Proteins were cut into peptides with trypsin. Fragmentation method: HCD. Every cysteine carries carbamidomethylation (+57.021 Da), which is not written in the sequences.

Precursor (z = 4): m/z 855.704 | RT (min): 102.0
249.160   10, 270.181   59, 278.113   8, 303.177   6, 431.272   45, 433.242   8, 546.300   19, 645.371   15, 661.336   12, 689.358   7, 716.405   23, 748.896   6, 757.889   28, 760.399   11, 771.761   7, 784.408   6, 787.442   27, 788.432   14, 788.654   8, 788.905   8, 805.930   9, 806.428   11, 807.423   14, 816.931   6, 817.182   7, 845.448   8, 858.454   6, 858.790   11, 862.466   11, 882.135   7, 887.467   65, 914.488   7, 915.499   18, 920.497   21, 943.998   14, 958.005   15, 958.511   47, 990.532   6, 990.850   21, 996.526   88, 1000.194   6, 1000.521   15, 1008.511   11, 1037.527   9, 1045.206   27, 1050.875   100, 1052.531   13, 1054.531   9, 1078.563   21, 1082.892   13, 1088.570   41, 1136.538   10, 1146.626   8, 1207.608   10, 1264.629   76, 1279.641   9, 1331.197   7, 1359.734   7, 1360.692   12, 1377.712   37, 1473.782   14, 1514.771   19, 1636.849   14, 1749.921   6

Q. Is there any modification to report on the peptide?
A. Yes, report carbamylation on the N-terminus.

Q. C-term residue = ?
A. K, that is, lysine.

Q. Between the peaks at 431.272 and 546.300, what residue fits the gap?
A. Delta = 115.028; match: aspartate (D) (residue mass 115.027).

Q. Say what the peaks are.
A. y4 = 431.27, y5 +D = 546.30, y6 +V = 645.37, y7 +A = 716.41, y8 +A = 787.44, y9 +Q = 915.50, y10 +Y = 1078.56, y11 +E = 1207.61, y12 +G = 1264.63, y13 +L = 1377.71, y13++ = 689.36, y14 +H = 1514.77, y14++ = 757.89, y15++ +V = 807.42, y17++ +TL = 914.49, y18++ +S = 958.01, y24+++ = 858.45, y25+++ +S = 887.47, y26+++ +V = 920.50, y27+++ +N = 958.51, y28+++ +N = 996.53, y29+++ +Y = 1050.88, y30+++ +L = 1088.57, b2 +[Carbamyl]-LL = 270.18, b3 +Y = 433.24, b5 +NN = 661.34, b6 +V = 760.40, y13-NH3 = 1360.69, int YN = 278.11, y24+++ 13C = 858.79

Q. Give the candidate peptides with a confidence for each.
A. [Carbamyl]-LLYNNVSNFGRLASTLVHLGEYQAAVDGARK - secure, 99%

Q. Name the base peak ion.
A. m/z: 1050.875 | Ion: y29+++ | Description: the last 29 residues (YNNVSNFGRLASTLVHLGEYQAAVDGARK), charge 3+

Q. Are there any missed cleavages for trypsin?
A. Yes, 2: after R11 and R30.

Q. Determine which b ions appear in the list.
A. b2, b3, b5 and b6.